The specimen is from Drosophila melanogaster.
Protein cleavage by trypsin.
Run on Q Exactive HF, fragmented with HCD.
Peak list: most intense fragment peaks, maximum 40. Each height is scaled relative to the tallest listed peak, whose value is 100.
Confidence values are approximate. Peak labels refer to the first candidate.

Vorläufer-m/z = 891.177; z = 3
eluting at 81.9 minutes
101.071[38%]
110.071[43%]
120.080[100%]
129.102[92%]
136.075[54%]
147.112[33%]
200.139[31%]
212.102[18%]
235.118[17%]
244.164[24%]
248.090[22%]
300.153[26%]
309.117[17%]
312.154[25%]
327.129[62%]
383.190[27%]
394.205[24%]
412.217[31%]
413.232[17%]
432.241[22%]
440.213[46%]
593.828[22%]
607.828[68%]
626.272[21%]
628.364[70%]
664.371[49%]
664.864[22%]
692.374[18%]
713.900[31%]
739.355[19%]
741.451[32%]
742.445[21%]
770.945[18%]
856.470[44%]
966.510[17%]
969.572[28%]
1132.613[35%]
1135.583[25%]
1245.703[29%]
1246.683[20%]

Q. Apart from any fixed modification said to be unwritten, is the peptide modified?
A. Yes, the peptide has cyclisation to pyroglutamate on the N-terminus.

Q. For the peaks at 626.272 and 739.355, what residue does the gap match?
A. Subtraction gives 113.083, which matches the residue mass of leucine or isoleucine (L/I) (113.084).

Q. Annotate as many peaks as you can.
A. 129.102 = y1-H2O+; 628.364 = y6+; 607.828 = b11++; 327.129 = b3+; 136.075 = immonium Y; 664.371 = b12++; 440.213 = b4+; 856.470 = y8+; 110.071 = immonium H; 101.071 = immonium Q; 1132.613 = y10+; 147.112 = y1+; 741.451 = y7+; 412.217 = a4+; 713.900 = b13++; 1245.703 = y11+; 969.572 = y9+; 383.190 = internal PVDA; 300.153 = internal IGE; 312.154 = internal PVD; 432.241 = y4+; 626.272 = b6+; 739.355 = b7+; 309.117 = b3-H2O+; 235.118 = internal PH

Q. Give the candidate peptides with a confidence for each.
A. [-17.0265]-QNTIGELLKPHLVIYLDLPVDAVK
Match probability: 0.99

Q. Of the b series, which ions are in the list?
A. b3, b4, b6, b7, b11, b12 and b13.

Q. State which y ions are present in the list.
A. y1, y4, y6, y7, y8, y9, y10 and y11.

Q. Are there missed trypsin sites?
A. No missed sites.

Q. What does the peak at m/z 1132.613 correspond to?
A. What appears at m/z 1132.613 is y10+, namely the last 10 residues (YLDLPVDAVK), charge 1+.